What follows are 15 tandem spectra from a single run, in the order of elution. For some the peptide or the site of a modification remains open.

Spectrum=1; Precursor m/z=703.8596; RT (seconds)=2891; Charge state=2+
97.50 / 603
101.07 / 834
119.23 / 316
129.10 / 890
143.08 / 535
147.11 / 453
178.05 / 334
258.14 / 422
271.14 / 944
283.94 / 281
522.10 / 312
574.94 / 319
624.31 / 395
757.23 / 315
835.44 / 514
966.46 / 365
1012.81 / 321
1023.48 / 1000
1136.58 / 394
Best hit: AAQLGMKTAC[Carbamidomethyl]VEK - almost certain
Fragment ions: 101.07 -> immonium Q; 129.10 -> y1-H2O; 143.08 -> b2; 147.11 -> y1; 258.14 -> y2-H2O; 271.14 -> b3; 624.31 -> y11-NH3²⁺; 835.44 -> y7; 966.46 -> y8; 1023.48 -> y9; 1136.58 -> y10

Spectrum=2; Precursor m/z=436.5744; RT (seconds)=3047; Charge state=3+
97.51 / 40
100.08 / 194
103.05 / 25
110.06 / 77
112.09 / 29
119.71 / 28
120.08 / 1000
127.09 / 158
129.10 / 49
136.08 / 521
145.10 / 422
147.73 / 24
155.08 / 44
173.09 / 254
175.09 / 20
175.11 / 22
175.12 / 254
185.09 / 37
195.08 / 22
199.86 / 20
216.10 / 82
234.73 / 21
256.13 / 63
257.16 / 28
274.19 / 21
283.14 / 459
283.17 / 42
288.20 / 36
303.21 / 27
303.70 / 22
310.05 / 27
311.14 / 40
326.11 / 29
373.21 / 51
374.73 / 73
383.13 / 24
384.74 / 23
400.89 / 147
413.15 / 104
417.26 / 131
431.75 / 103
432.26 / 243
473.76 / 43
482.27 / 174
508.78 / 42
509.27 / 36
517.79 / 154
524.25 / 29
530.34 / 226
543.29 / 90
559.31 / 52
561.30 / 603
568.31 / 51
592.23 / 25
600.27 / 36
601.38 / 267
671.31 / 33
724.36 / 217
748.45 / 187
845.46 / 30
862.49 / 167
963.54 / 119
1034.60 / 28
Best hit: ATTATNFALNKR - almost certain
Fragment ions: 112.09 -> immonium R-NH3; 120.08 -> immonium F; 145.10 -> a2; 155.08 -> b2-H2O; 173.09 -> b2; 175.12 -> y1; 216.10 -> internal TN; 256.13 -> b3-H2O; 257.16 -> y4-NH3²⁺; 303.21 -> y2; 374.73 -> y6²⁺; 417.26 -> y3; 431.75 -> y7²⁺; 473.76 -> y8-NH3²⁺; 482.27 -> y8²⁺; 508.78 -> y9-H2O²⁺; 509.27 -> y9-NH3²⁺; 517.79 -> y9²⁺; 530.34 -> y4; 559.31 -> y10-H2O²⁺; 568.31 -> y10²⁺; 601.38 -> y5; 748.45 -> y6; 845.46 -> y7-NH3; 862.49 -> y7; 963.54 -> y8

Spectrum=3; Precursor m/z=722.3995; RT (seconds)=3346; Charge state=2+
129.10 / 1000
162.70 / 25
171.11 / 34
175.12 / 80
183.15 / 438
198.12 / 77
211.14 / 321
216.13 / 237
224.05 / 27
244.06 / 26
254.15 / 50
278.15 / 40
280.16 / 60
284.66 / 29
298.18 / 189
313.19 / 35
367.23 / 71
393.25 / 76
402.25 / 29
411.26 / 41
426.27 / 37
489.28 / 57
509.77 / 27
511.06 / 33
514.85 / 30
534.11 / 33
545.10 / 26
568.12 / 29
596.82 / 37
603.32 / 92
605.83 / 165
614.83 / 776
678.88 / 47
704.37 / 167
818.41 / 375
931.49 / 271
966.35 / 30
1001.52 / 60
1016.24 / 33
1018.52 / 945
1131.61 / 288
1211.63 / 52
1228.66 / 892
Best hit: SKPLSLNTNSNLR - almost certain
Fragment ions: 175.12 -> y1; 183.15 -> internal PL-CO; 198.12 -> b2-H2O; 211.14 -> internal PL; 216.13 -> b2; 280.16 -> internal PLS-H2O; 298.18 -> internal PLS; 313.19 -> b3; 402.25 -> y3; 411.26 -> internal PLSL; 426.27 -> b4; 489.28 -> y4; 509.77 -> y9²⁺; 603.32 -> y5; 605.83 -> y11-H2O²⁺; 614.83 -> y11²⁺; 678.88 -> y12²⁺; 704.37 -> y6; 818.41 -> y7; 931.49 -> y8; 1018.52 -> y9; 1131.61 -> y10; 1211.63 -> y11-NH3; 1228.66 -> y11

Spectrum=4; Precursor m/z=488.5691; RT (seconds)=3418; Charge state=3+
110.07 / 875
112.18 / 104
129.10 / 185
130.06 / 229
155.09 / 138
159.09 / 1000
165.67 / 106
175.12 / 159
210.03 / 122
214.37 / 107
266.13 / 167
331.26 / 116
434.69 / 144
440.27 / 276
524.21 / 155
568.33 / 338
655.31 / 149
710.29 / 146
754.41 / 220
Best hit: HQEEWWQHRK - almost certain
Fragment ions: 110.07 -> immonium H; 129.10 -> y1-H2O; 159.09 -> immonium W; 266.13 -> b2; 440.27 -> y3; 524.21 -> b4; 568.33 -> y4; 655.31 -> y9-NH3²⁺; 710.29 -> b5; 754.41 -> y5

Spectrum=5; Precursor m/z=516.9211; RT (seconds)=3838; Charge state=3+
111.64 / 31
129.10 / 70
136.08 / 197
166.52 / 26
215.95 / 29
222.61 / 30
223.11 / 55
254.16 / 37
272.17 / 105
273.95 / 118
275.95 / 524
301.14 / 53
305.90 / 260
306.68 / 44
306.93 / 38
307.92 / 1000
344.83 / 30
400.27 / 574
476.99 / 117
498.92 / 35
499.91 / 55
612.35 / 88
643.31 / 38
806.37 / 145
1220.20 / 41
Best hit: SYKYTYMPDPRK - highly likely
Fragment ions: 129.10 -> y1-H2O; 136.08 -> immonium Y; 223.11 -> a2; 306.68 -> y5²⁺; 400.27 -> y3; 612.35 -> y5; 643.31 -> b5; 806.37 -> b6

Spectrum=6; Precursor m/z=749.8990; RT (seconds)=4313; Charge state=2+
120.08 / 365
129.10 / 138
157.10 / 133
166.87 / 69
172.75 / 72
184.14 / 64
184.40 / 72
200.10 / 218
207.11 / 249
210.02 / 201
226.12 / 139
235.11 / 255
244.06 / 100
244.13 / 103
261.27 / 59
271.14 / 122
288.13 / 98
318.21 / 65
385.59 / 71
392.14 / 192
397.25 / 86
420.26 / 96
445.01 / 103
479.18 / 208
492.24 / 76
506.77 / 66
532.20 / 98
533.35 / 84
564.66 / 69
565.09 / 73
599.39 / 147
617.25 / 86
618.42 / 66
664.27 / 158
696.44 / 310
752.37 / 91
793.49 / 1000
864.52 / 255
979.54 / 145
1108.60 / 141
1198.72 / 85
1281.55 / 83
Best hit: GVSFEDAPPPKLNK - almost certain
Fragment ions: 120.08 -> immonium F; 129.10 -> a2; 157.10 -> b2; 207.11 -> internal SF-CO; 226.12 -> b3-H2O; 235.11 -> internal SF; 244.13 -> b3; 392.14 -> internal FED; 397.25 -> y7²⁺; 479.18 -> internal SFED; 533.35 -> internal PPPKL; 599.39 -> y5; 617.25 -> b6-H2O; 696.44 -> y6; 793.49 -> y7; 864.52 -> y8; 979.54 -> y9; 1108.60 -> y10

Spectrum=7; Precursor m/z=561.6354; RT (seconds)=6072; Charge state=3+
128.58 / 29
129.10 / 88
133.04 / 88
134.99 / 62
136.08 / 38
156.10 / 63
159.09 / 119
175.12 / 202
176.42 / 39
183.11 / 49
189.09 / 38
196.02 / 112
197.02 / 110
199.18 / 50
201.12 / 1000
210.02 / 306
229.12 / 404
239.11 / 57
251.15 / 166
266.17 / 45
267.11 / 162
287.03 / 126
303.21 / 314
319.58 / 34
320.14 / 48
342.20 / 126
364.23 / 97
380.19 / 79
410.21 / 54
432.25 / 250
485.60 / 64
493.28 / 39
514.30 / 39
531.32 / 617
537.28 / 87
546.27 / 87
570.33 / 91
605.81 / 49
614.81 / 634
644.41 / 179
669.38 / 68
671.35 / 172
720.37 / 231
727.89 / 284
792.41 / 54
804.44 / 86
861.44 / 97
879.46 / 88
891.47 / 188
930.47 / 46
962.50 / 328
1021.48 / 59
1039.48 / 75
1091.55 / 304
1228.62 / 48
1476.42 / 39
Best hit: DILLHEASC[Carbamidomethyl]IVEKR - almost certain
Fragment ions: 133.04 -> immonium C(cam); 175.12 -> y1; 201.12 -> a2; 229.12 -> b2; 239.11 -> internal HE-CO; 251.15 -> internal LH; 266.17 -> y4²⁺; 267.11 -> internal HE; 303.21 -> y2; 342.20 -> b3; 364.23 -> internal LLH; 380.19 -> internal LHE; 432.25 -> y3; 485.60 -> y12³⁺; 514.30 -> y4-NH3; 531.32 -> y4; 537.28 -> y9-H2O²⁺; 546.27 -> y9²⁺; 605.81 -> y10-H2O²⁺; 614.81 -> y10²⁺; 644.41 -> y5; 671.35 -> y11²⁺; 727.89 -> y12²⁺; 792.41 -> b7; 804.44 -> y6; 861.44 -> b8-H2O; 879.46 -> b8; 891.47 -> y7; 962.50 -> y8; 1021.48 -> b9-H2O; 1039.48 -> b9; 1091.55 -> y9; 1228.62 -> y10

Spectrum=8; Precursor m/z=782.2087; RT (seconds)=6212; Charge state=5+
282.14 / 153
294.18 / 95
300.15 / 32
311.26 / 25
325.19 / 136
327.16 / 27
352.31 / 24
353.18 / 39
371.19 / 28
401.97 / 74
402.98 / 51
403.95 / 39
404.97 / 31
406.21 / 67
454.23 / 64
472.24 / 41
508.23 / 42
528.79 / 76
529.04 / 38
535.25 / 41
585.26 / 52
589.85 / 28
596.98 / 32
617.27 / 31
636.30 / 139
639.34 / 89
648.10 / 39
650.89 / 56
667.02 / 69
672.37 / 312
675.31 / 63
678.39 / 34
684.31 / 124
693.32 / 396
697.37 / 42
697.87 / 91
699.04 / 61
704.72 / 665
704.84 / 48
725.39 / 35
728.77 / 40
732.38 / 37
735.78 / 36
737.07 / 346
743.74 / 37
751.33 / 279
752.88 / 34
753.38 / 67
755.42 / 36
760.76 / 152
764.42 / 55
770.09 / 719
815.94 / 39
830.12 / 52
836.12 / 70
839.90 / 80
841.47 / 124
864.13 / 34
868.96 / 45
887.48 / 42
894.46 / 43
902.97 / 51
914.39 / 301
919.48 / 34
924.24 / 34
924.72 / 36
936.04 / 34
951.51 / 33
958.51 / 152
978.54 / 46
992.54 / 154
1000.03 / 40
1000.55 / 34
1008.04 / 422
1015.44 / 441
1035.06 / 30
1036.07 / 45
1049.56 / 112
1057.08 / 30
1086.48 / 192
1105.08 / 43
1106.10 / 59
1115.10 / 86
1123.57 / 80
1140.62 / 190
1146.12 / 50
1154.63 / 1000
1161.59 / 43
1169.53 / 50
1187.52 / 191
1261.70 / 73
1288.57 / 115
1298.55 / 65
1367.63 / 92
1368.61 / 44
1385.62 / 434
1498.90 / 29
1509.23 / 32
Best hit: TIPINPQKPFKLHTAGRDDVPPVPTTATYDTEQMK - highly likely
Fragment ions: 282.14 -> internal PTT-H2O; 294.18 -> b3-H2O; 300.15 -> internal PTT; 325.19 -> internal PIN; 371.19 -> internal PTTA; 406.21 -> y3; 472.24 -> internal PTTAT; 508.23 -> y8²⁺; 535.25 -> y4; 585.26 -> y10-H2O²⁺; 636.30 -> y5; 672.37 -> b18³⁺; 678.39 -> internal PINPQK; 684.31 -> y12-H2O²⁺; 693.32 -> y12²⁺; 743.74 -> b20³⁺; 751.33 -> y6; 839.90 -> y15²⁺; 841.47 -> b23³⁺; 914.39 -> y7; 1015.44 -> y8; 1057.08 -> b19-NH3²⁺; 1086.48 -> y9; 1106.10 -> b20-H2O²⁺; 1115.10 -> b20²⁺; 1123.57 -> y30³⁺; 1154.63 -> b21-H2O²⁺; 1161.59 -> y31³⁺; 1169.53 -> y10-H2O; 1187.52 -> y10; 1261.70 -> b23²⁺; 1288.57 -> y11; 1367.63 -> y12-H2O; 1368.61 -> y12-NH3; 1385.62 -> y12

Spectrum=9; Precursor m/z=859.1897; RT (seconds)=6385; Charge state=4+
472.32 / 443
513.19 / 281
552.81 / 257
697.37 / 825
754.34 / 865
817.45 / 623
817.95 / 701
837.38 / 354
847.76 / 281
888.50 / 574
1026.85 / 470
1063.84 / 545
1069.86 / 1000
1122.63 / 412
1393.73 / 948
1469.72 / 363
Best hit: LLEGDTQEQQQAKTQTIQPSSPHGPFDLAIR - highly likely
Fragment ions: 472.32 -> y4; 552.81 -> y10-H2O²⁺; 697.37 -> y13²⁺; 817.95 -> y15²⁺; 888.50 -> y8; 1026.85 -> y28³⁺; 1069.86 -> y29³⁺; 1122.63 -> y10; 1393.73 -> y13; 1469.72 -> b13

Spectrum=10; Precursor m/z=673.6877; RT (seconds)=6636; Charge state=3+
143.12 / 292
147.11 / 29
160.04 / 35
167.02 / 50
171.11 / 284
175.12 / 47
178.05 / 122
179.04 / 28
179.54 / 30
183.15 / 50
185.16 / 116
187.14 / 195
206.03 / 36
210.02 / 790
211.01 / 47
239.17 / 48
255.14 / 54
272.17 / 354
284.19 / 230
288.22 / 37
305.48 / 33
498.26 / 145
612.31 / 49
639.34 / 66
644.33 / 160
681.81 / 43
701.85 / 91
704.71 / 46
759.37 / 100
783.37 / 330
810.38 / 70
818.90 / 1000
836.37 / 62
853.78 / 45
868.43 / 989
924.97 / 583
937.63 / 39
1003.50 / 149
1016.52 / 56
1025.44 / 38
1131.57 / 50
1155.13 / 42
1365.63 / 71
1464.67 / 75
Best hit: AVIVAYDRQPFFNPEPR - almost certain
Fragment ions: 143.12 -> a2; 171.11 -> b2; 175.12 -> y1; 255.14 -> y2-NH3; 272.17 -> y2; 284.19 -> b3; 498.26 -> y4; 612.31 -> y5; 644.33 -> y10²⁺; 701.85 -> y11²⁺; 759.37 -> y6; 783.37 -> y12²⁺; 810.38 -> y13-NH3²⁺; 818.90 -> y13²⁺; 868.43 -> y14²⁺; 924.97 -> y15²⁺; 1003.50 -> y8

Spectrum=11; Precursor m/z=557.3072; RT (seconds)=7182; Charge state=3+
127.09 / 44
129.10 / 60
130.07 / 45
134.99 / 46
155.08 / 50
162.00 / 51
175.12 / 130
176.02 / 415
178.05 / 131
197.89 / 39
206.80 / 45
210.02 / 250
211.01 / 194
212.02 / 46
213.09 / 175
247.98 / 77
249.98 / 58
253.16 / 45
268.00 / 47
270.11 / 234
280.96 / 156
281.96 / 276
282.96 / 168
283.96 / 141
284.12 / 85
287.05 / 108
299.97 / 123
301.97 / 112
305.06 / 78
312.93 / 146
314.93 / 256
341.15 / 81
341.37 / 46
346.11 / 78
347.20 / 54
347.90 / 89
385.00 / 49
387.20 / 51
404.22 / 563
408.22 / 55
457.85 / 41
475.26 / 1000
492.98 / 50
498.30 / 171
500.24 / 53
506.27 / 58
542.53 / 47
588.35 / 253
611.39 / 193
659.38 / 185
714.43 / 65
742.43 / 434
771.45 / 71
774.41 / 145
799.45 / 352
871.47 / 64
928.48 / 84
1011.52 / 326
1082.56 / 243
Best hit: LRLDLMGPDALAGATR - almost certain
Fragment ions: 127.09 -> b2-NH3²⁺; 155.08 -> internal GP; 175.12 -> y1; 213.09 -> internal PD; 253.16 -> b2-NH3; 270.11 -> internal GPD; 284.12 -> internal PDA; 341.15 -> internal GPDA; 347.20 -> y3; 387.20 -> y4-NH3; 404.22 -> y4; 475.26 -> y5; 498.30 -> b4; 506.27 -> b9²⁺; 588.35 -> y6; 611.39 -> b5; 659.38 -> y7; 714.43 -> a6; 742.43 -> b6; 771.45 -> a7; 774.41 -> y8; 799.45 -> b7; 871.47 -> y9; 928.48 -> y10; 1011.52 -> b9; 1082.56 -> b10

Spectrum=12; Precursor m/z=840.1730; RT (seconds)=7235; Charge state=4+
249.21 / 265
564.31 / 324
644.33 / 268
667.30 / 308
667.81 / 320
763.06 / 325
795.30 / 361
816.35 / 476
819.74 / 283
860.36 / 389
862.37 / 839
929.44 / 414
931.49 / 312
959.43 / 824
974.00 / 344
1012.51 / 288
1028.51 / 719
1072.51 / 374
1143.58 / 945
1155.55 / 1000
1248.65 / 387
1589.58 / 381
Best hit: SHPYFTEPLPELPHLNTTKPVVYTC[Carbamidomethyl]GTMK - about even
Fragment ions: 860.36 -> y7; 862.37 -> b7; 959.43 -> b8; 974.00 -> y17²⁺; 1072.51 -> b9; 1143.58 -> y20²⁺; 1155.55 -> y10; 1248.65 -> y22²⁺

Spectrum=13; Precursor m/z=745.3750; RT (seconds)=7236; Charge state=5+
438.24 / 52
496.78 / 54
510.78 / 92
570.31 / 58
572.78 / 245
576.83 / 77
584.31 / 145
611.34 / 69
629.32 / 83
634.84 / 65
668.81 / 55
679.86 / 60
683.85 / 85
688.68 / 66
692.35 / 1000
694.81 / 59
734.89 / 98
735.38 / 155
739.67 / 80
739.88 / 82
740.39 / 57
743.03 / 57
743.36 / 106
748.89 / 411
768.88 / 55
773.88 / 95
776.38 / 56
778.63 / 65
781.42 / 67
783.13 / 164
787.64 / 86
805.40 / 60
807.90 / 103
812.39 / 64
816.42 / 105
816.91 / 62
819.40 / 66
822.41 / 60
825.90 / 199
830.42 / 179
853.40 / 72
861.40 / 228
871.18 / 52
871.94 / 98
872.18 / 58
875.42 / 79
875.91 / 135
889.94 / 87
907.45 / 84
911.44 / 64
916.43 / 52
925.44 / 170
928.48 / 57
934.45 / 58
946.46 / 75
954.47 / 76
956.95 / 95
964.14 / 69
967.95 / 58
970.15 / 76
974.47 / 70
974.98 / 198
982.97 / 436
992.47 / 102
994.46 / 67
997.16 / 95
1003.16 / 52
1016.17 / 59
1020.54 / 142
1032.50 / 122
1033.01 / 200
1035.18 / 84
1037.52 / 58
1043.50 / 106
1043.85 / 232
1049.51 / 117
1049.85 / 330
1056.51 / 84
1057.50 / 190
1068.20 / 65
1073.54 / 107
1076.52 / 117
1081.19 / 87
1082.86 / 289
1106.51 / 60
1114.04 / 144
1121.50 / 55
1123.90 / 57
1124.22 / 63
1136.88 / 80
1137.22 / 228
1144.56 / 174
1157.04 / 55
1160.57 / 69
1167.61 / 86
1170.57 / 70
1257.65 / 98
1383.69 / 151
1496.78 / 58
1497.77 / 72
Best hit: [Gln->pyro-Glu]-QKPTPRSELFTDIYVGEQYEHRTTQGTVYAKP - almost certain
Fragment ions: 438.24 -> b4; 510.78 -> b9²⁺; 584.31 -> b10²⁺; 611.34 -> y11²⁺; 634.84 -> b11²⁺; 679.86 -> y12²⁺; 683.85 -> b12-NH3²⁺; 688.68 -> y18³⁺; 692.35 -> b12²⁺; 735.38 -> y13-H2O²⁺; 739.88 -> b13-H2O²⁺; 743.03 -> y19³⁺; 743.36 -> y19³⁺ iso1; 748.89 -> b13²⁺; 816.91 -> y14-H2O²⁺; 830.42 -> b14²⁺; 889.94 -> y15²⁺; 907.45 -> b8; 954.47 -> y16²⁺; 974.47 -> y17-NH3²⁺; 982.97 -> y17²⁺; 1020.54 -> b9; 1032.50 -> y18²⁺; 1033.01 -> y18²⁺ iso1; 1049.51 -> b27³⁺; 1049.85 -> b27³⁺ iso1; 1114.04 -> y19²⁺; 1136.88 -> b29³⁺; 1160.57 -> b30³⁺; 1167.61 -> b10; 1170.57 -> y20²⁺; 1383.69 -> b12; 1496.78 -> b13

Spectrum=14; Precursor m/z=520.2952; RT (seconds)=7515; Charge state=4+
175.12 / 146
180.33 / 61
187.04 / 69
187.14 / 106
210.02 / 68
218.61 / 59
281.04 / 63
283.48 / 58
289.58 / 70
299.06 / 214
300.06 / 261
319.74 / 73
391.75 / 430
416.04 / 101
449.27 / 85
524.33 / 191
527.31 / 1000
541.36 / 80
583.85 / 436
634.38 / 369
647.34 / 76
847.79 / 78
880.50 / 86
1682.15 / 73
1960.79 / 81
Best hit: QKLMYFTLGVDQLPLRR - highly likely
Fragment ions: 175.12 -> y1; 391.75 -> y6²⁺; 449.27 -> y7²⁺; 524.33 -> y4-NH3; 527.31 -> y9²⁺; 541.36 -> y4; 583.85 -> y10²⁺; 634.38 -> y11²⁺; 880.50 -> y7-NH3

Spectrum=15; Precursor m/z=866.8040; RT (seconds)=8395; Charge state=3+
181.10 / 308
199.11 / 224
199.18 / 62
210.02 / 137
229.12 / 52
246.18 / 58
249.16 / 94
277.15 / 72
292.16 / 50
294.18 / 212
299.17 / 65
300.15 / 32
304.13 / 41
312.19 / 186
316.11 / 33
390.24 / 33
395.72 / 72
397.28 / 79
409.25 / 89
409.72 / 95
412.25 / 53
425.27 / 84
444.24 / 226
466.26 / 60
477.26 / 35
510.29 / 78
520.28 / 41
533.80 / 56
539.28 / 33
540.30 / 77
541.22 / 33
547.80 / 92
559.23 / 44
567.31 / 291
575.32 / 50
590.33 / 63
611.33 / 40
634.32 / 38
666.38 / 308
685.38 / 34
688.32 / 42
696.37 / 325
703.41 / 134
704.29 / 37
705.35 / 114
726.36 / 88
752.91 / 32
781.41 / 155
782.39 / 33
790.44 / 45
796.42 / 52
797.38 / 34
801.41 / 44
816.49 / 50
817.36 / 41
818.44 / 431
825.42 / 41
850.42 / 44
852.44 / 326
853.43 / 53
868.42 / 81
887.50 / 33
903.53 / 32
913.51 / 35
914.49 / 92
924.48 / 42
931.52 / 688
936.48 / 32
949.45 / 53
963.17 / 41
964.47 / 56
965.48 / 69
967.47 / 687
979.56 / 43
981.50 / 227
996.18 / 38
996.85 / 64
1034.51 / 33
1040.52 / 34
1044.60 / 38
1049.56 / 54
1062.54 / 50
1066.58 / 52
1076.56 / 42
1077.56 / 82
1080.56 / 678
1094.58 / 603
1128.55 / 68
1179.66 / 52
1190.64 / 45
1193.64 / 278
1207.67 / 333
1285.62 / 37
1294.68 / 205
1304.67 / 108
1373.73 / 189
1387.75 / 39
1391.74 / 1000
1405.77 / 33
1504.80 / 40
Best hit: IDYKNALIYLPTLIDADVGTYVK - almost certain
Fragment ions: 181.10 -> internal PT-H2O; 199.11 -> internal PT; 229.12 -> b2; 246.18 -> y2; 249.16 -> internal IY-CO; 277.15 -> internal IY; 292.16 -> internal YK; 294.18 -> internal LPT-H2O; 299.17 -> internal NAL; 300.15 -> internal IDA; 312.19 -> internal LPT; 390.24 -> internal LIY; 409.25 -> y3; 409.72 -> b7²⁺; 412.25 -> internal NALI; 425.27 -> internal LPTL; 466.26 -> b8²⁺; 510.29 -> y4; 520.28 -> b4; 539.28 -> b9-NH3²⁺; 540.30 -> internal PTLID; 547.80 -> b9²⁺; 567.31 -> y5; 634.32 -> b5; 666.38 -> y6; 688.32 -> b6-NH3; 696.37 -> y13²⁺; 705.35 -> b6; 752.91 -> y14²⁺; 781.41 -> y7; 801.41 -> b7-NH3; 818.44 -> b7; 852.44 -> y8; 903.53 -> a8; 913.51 -> b8-H2O; 914.49 -> b8-NH3; 931.52 -> b8; 949.45 -> y9-H2O; 967.47 -> y9; 1062.54 -> y10-H2O; 1077.56 -> b9-NH3; 1080.56 -> y10; 1094.58 -> b9; 1190.64 -> b10-NH3; 1193.64 -> y11; 1207.67 -> b10; 1294.68 -> y12; 1373.73 -> y13-H2O; 1387.75 -> b12-H2O; 1391.74 -> y13; 1405.77 -> b12

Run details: Species listed for the study: Leishmania tarentolae and Trypanosoma cruzi cruzi. Protein cleavage by trypsin. Source instrument: Q Exactive.